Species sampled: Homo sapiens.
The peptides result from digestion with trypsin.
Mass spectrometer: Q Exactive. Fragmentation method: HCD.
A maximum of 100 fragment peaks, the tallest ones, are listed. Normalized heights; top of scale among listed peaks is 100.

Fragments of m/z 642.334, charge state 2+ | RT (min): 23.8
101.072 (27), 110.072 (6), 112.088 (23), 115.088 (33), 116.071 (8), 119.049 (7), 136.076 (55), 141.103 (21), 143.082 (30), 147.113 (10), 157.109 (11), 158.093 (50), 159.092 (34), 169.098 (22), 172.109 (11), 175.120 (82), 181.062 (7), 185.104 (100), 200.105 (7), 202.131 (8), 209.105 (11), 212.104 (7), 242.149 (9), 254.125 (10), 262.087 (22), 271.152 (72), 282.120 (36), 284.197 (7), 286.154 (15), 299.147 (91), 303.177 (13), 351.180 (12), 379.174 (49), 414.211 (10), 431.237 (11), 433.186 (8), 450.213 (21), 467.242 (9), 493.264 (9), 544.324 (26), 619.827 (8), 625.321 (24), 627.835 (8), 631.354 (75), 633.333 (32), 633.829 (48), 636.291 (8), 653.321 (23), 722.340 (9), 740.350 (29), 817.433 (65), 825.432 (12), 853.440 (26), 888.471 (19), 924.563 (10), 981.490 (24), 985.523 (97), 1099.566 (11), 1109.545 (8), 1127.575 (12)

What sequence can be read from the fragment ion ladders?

A precursor at m/z 642.334 with charge 2+ means a neutral mass of 1282.653 Da.

Reading from the C-terminal end, the y series starts at water plus a proton (19.018):
y1 175.120: +156.102 = R
y(n) 303.177: +128.057 = a gap consistent with Q, or A + G
y(n) 431.237: +128.060 = Q
y(n) 544.324: +113.087 = L/I
y(n) 631.354: +87.030 = S
y(n) 817.433: +186.079 = W
y(n) 888.471: +71.038 = A
y(n) 985.523: +97.052 = P
y(n) 1099.566: +114.043 = N
Last y -> MH+ (whole peptide): 184.09 = a gap consistent with P + S

b series | from N-terminus | start H+ (1.007):
b(n) 185.104: +184.097 = a gap consistent with P + S
b(n) 299.147: +114.043 = N
b(n) 467.242: +168.095 = a gap consistent with A + P
b(n) 653.321: +186.079 = W
b(n) 740.350: +87.029 = S
b(n) 853.440: +113.090 = L/I
b(n) 981.490: +128.050 = Q
b(n) 1109.545: +128.055 = a gap consistent with Q, or A + G
Remainder from the last b ion to MH+ minus water: 156.11 = R

That gives {184.097}NPAWSLQ{128.055}R; these steps do not settle the rest. Mass does not tell L from I, so L stands for either.

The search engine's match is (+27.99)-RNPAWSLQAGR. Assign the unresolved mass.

(+27.99)-R weighs 184.096, for the gap of 184.097.
AG weighs 128.059, for the gap of 128.055.
The whole peptide comes to 1282.653 Da, against 1282.653 measured.

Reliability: probable
Ions assigned: 175.120: y1; 303.177: y3; 431.237: y4; 544.324: y5; 631.354: y6; 817.433: y7; 888.471: y8; 985.523: y9; 493.264: y9 2+; 1099.566: y10; 185.104: b1; 299.147: b2; 467.242: b4; 653.321: b5; 740.350: b6; 853.440: b7; 981.490: b8; 1109.545: b10; 158.093: y1-NH3; 286.154: y3-NH3; 414.211: y4-NH3; 282.120: b2-NH3; 379.174: b3-NH3; 450.213: b4-NH3; 636.291: b5-NH3; 722.340: b6-H2O; 157.109: a1; 271.152: a2; 625.321: a5; 633.333: p-H2O 2+; 633.829: p-NH3 2+; 141.103: int(PA-CO); 169.098: int(PA); 172.109: int(QA-CO); 200.105: int(QA); 212.104: int(NP); 242.149: int(LQ); 101.072: imm(Q); 112.088: imm(R-NH3); 159.092: imm(W)